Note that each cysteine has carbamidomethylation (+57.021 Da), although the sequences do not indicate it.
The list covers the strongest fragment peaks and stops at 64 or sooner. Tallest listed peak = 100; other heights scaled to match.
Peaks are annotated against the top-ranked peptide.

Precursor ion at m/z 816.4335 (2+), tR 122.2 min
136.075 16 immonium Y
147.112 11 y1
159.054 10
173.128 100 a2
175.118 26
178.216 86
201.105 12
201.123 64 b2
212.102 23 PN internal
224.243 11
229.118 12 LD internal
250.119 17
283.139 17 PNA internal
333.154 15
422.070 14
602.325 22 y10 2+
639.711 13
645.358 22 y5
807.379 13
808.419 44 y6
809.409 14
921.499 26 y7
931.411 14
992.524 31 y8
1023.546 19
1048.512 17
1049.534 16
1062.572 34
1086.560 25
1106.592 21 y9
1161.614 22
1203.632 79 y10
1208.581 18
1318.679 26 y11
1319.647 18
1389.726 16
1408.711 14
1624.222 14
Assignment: SLLDPNAIYQELQK
Confidence in the match: secure
Not ruled out: none in contention
Modifications: none
Chemical formula: C73H118N18O24
Monoisotopic mass: 1630.8566 Da
Share of listed intensity explained: 53%
Bonds covered: 9 of 13
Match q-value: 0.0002
Protein: Long-chain fatty acid transport protein 1 (SLC27A1, Q6PCB7)
Organism: Homo sapiens
Neutral mass: 1630.852 Da
Order not fixed by the main ion series: S1-L2, Q10-Q13

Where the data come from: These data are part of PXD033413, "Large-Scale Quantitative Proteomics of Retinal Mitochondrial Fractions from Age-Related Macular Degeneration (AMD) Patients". In terms of species, the sample is from Homo sapiens. Experimental condition: material: retinal pigment epithelium, organelle-enriched fraction; clinical group: no AMD (Minnesota Grading System stage 1). Digestion protease: trypsin. Note that the instrument was Orbitrap Fusion Lumos.